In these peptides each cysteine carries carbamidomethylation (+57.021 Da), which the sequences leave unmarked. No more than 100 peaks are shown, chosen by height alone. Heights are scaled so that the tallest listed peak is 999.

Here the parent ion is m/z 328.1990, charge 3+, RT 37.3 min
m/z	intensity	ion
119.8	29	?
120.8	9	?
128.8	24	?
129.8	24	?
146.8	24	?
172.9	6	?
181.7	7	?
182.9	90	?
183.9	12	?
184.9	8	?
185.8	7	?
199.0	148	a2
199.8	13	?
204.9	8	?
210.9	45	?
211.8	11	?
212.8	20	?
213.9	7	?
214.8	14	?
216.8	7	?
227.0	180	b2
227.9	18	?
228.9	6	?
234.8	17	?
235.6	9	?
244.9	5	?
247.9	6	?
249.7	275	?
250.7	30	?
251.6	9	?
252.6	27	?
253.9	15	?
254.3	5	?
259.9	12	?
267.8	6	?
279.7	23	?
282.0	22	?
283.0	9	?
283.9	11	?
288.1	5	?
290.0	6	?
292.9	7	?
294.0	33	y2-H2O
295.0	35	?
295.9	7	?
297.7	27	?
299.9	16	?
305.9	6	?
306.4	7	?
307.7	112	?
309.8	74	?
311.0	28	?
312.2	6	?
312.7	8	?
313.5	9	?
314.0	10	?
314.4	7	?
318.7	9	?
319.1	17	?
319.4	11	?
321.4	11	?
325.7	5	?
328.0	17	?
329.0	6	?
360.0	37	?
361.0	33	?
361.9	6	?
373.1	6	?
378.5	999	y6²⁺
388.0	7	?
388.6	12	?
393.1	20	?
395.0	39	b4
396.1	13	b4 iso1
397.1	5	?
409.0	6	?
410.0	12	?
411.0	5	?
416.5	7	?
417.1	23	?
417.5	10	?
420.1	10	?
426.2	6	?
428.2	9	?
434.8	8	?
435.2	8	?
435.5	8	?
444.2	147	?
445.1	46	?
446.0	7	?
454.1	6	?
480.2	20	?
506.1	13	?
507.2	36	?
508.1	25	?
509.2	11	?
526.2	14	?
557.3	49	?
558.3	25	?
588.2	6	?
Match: LLPALYHR
P(correct): 0.50
Other possibilities: anything else, 0.50

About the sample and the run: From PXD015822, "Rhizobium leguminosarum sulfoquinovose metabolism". Biological source: Rhizobium cf. leguminosarum. Conditions of this sample: material: whole cell lysate; treatment: sulfoquinovose. Digest: trypsin. Recorded with CID fragmentation (instrument: LTQ Orbitrap Elite). Fragments were measured at unit resolution, so match them within 0.5 m/z.